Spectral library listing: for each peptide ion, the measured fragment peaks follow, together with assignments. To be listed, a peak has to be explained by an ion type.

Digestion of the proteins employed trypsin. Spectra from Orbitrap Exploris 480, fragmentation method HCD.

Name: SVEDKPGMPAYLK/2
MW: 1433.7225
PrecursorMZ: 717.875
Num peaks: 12
129.103 100 y_1-H2O
130.087 15 y_1-NH3
136.076 12 imm(Y)
147.114 38 y_1
159.114 41 a_2
187.109 32 b_2
591.356 25 y_5
709.347 25 parent-NH3++
876.470 89 y_8
1004.557 12 y_9
1012.490 11 b_10
1248.631 11 y_11
P(correct): 99%

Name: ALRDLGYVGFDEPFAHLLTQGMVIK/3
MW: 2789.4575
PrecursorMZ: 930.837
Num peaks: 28
110.072 42 imm(H)
120.081 40 imm(F)
129.103 100 y_1-H2O
130.086 25 y_1-NH3
136.076 44 imm(Y)
147.114 55 y_1
171.116 23 b_3++
185.130 27 b_2
185.167 28 internal VI-CO
213.161 25 internal VI
260.198 32 y_2
727.910 41 y_13++
776.442 30 y_7
789.421 30 b_7
817.423 26 y_22+++
888.485 27 b_8
889.524 42 y_8
894.944 42 b_16++
951.483 31 b_17++
952.001 44 y_17++
1050.017 29 b_19-NH3++
1139.656 33 y_10
1151.083 33 b_21++
1151.583 71 b_21++ isotope
1207.607 45 b_11
1216.622 29 b_22++
1217.106 39 y_22-NH3++
1336.651 52 b_12
P(correct): 99%

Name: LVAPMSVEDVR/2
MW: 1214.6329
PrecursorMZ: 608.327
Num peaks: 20
104.053 5 imm(M)
141.103 9 internal AP-CO
169.098 9 internal AP
175.120 8 y_1
185.166 57 a_2
201.106 16 internal PM-CO
213.161 67 b_2
229.101 10 internal PM
274.189 51 y_2
284.199 10 b_3
457.727 7 y_8-H2O++
466.731 70 y_8++
502.251 21 y_9++
518.259 9 y_4
617.328 11 y_5
659.276 14 internal PMSVED
704.361 57 y_6
835.402 34 y_7
932.455 100 y_8
1003.492 65 y_9
P(correct): 99%